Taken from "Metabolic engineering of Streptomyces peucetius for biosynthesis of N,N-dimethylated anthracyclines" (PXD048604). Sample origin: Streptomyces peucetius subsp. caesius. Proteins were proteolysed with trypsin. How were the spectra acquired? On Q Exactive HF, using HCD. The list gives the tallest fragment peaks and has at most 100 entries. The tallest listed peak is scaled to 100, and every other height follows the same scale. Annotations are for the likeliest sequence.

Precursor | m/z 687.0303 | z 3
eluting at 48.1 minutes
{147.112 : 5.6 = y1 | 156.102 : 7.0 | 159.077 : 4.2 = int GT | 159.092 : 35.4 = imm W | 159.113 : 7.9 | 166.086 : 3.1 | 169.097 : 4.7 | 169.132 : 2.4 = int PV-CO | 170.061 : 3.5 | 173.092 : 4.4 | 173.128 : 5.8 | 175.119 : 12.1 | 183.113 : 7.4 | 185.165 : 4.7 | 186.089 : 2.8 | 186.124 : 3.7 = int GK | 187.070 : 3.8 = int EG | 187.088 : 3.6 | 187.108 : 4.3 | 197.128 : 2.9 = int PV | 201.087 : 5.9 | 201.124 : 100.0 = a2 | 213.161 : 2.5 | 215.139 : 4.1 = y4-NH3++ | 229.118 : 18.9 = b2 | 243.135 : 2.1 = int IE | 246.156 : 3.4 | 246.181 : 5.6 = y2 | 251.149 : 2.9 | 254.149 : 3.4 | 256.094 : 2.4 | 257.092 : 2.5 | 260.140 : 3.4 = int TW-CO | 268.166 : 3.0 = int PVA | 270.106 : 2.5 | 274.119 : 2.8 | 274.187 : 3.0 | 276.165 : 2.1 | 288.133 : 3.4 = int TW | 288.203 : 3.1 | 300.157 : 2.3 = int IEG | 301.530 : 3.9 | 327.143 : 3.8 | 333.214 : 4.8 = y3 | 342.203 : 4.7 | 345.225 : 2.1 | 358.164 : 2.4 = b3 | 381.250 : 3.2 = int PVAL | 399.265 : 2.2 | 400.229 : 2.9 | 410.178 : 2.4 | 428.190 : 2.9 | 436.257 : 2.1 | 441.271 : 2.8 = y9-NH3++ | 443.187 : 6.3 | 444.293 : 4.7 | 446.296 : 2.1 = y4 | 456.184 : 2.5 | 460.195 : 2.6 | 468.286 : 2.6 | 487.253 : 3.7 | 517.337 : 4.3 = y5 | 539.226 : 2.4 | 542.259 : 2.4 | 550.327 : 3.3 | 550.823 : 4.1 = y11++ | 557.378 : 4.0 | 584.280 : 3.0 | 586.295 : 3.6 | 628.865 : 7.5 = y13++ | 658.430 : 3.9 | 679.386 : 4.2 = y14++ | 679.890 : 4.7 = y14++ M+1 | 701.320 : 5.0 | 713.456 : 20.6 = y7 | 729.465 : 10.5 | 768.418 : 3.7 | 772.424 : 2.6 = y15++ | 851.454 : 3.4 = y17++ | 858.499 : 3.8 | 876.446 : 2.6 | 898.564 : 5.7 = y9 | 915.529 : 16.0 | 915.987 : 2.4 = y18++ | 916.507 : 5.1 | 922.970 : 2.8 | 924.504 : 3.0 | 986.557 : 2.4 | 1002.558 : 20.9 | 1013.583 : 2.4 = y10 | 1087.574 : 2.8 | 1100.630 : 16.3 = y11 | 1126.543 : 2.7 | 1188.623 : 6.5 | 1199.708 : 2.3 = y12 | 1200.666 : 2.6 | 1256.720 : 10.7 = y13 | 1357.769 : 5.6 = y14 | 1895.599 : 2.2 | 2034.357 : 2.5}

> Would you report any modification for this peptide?
No reportable modification.

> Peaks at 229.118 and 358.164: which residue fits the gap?
The gap is 129.046, which matches glutamate (E), residue mass 129.043.

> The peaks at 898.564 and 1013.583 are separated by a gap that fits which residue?
The gap amounts to 115.019; the matching residue is aspartate (D) at residue mass 115.027.

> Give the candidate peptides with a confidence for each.
1. DIEGTWTGVSDGKPVALSVK: 99%
Further peaks fit a co-eluting peptide: SVWSGEATLVVAR [z=2] - y1 175.119, b2 187.108, y2 246.156, y3 345.225, y4 444.293, y5 557.378, y7 729.465, y8 858.499, y9 915.529, y10 1002.558